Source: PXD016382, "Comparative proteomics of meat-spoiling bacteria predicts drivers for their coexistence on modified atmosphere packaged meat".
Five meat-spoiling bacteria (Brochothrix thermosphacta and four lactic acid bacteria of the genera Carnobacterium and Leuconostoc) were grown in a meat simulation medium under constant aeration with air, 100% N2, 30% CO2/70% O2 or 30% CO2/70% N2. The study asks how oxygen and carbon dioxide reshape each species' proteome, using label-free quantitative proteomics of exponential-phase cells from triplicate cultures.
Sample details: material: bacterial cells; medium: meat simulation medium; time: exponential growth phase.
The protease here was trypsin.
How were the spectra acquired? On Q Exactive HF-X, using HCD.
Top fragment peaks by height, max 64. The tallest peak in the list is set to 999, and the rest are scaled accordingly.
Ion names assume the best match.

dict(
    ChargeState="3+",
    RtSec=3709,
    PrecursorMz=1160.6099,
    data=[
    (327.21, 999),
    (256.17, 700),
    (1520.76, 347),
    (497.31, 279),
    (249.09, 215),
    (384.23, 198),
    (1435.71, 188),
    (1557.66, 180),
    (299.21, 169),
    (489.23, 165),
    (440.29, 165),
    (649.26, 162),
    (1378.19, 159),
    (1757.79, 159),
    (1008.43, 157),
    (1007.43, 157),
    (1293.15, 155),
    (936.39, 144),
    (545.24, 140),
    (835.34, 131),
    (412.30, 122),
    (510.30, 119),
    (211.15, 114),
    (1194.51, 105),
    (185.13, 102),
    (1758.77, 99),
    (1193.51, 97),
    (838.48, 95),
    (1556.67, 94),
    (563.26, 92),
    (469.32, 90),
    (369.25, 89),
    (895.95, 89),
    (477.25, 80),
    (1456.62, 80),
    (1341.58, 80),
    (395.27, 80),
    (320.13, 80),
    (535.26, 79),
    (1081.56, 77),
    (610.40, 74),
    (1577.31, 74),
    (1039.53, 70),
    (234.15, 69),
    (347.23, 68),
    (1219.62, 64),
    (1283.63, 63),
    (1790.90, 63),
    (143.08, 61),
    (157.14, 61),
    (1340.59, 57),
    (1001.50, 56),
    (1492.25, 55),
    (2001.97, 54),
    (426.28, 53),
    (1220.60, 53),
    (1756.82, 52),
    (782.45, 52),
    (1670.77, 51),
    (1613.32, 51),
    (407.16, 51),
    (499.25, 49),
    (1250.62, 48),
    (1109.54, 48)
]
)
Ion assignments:
234.15  y2 +SK
347.23  y3 +L
510.30  y4 +Y
838.48  y7 +SQL
1081.56  y9 +QD
1283.63  y11 +SD
1790.90  y16
895.95  y16^2
1001.50  y18^2 +PN
1219.62  y22^2
1293.15  y23^2 +F
1378.19  y25^2 +GI
1435.71  y26^2 +D
1492.25  y27^2 +I
1520.76  y28^2 +G
1577.31  y29^2 +I
143.08  b2 +AA
256.17  b3 +L
327.21  b4 +A
440.29  b5 +I
497.31  b6 +G
610.40  b7 +I
782.45  b9 +DG
299.21  a4
412.30  a5
469.32  a6
157.14  int AL-28
185.13  int AL
369.25  int ALAI
535.26  int PNPPE
Ranking:
* AALAIGIDGIFAEVHPNPPEAISDQDSQLYLSK (near certain)
Mods: none; Formula: C156H243N39O51; Error: +13.2 ppm; Explained intensity: 58%; Cleavages seen: 18 of 32